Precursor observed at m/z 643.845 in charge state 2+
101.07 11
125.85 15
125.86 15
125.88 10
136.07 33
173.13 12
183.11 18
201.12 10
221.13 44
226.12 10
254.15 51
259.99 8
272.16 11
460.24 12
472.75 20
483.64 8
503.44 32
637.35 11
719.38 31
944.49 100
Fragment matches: 719.38 y(7), 944.49 y(9), 472.75 y(9)(2+), 201.12 b(2), 272.16 b(3), 183.11 b(2)-H2O, 254.15 b(3)-H2O, 173.13 a(2), 226.12 internal PQ, 101.07 immonium Q
Peptide: VTAAPQSVCALRA (prob. 0.90)
Formula: C54H95N17O17S
Calculated monoisotopic mass: 1285.6813 Da
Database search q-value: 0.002
Protein: Alpha-2-macroglobulin (A2M, P01023)
Location: 587-599
Protein's organism: Homo sapiens
Precursor neutral mass: 1285.675 Da
Termini: one end was not made by the enzyme

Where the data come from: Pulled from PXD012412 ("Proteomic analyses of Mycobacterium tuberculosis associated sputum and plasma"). The study covers Mycobacterium tuberculosis and Homo sapiens. Experimental condition: extract: FASP tryptic digest. Digested with trypsin. Precursors were fragmented using HCD; instrument: Q Exactive.